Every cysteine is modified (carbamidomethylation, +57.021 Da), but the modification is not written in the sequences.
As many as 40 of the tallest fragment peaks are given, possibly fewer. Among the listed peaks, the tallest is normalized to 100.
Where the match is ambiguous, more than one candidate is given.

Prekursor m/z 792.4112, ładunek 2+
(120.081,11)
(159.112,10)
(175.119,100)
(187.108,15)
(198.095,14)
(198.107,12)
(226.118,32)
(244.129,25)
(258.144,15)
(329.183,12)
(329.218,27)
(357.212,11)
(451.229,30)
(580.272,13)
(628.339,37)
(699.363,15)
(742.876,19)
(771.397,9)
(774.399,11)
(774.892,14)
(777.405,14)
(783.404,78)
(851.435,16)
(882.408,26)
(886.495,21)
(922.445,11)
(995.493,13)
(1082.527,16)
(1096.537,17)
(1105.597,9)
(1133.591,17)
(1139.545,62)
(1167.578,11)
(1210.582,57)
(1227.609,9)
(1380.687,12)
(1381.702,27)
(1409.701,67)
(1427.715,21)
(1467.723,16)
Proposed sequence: VSGLAGSIYREFER
Confidence: confident
Mods: none | Formula: C70H110N20O22 | Share of listed intensity explained: 78% | Bond coverage: 7 of 13 | Neutral mass: 1582.808 Da
Assigned peaks:
ion	m/z
imm F	120.081
a2	159.112
y1	175.119
b2	187.108
b3-H2O	226.118
b3	244.129
internal SGL	258.144
internal SGLA	329.183
a4	329.218
b4	357.212
y3	451.229
y4	580.272
y12(2+)	699.363
y13(2+)	742.876
prec-H2O(2+)	783.404
y6-NH3	882.408
y7-NH3	995.493
y8-NH3	1082.527
a11	1105.597
b11	1133.591
y9-NH3	1139.545
y10-NH3	1210.582
y10	1227.609
y12-NH3	1380.687
a13	1381.702
b13	1409.701
y13-NH3	1467.723

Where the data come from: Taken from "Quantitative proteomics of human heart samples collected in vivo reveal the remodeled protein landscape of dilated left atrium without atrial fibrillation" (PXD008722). Sample source (organism): Homo sapiens. Sample details: material: right atrium biopsy; clinical group: mitral valve regurgitation; fraction: 2. The proteins had been digested by trypsin. Note that the data were acquired on Q Exactive with HCD fragmentation.